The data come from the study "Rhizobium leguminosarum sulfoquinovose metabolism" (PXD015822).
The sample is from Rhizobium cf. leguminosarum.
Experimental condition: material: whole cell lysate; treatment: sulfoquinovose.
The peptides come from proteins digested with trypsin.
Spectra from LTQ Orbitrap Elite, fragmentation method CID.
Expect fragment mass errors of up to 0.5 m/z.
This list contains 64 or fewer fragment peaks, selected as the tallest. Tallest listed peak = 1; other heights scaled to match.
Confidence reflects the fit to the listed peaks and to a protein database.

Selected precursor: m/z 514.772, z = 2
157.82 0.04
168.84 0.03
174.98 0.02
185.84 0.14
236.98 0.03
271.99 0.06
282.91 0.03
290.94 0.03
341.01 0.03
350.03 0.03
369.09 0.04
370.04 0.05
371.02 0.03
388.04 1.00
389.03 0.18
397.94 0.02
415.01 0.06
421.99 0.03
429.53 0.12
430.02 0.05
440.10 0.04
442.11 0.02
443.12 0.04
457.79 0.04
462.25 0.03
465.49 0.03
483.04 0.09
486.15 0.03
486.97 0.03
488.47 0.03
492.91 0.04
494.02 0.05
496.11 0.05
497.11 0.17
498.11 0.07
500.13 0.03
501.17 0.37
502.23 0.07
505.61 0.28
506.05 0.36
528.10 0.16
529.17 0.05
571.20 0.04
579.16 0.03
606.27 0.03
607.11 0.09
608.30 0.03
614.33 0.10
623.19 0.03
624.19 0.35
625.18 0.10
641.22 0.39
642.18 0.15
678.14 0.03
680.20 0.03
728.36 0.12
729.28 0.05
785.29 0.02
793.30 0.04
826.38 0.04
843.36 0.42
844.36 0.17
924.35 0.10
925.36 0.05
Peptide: NADNLLPSGK
Estimated confidence: 0.99
Lower-ranked matches: none
Mods: none
Formula: C43H73N13O16
Calculated monoisotopic mass: 1027.5298 Da
Observed mass: 1027.529 Da
Order not shown by the fragments: N1-A2, P7-K10
Assignments: y4 (388.04), y5 (501.17), y6 (614.33), y7 (728.36), y8 (843.36), b2 (185.84), b4 (415.01), b5 (528.10), b6 (641.22), y8-NH3 (826.38), b3-H2O (282.91), b4-NH3 (397.94), b6-H2O (623.19), b6-NH3 (624.19), a5 (500.13), parent-H2O++ (506.05), y4 iso1 (389.03), y5 iso1 (502.23), b5 iso1 (529.17), b6-NH3 iso1 (625.18), b6 iso1 (642.18), y7 iso1 (729.28), y8 iso1 (844.36)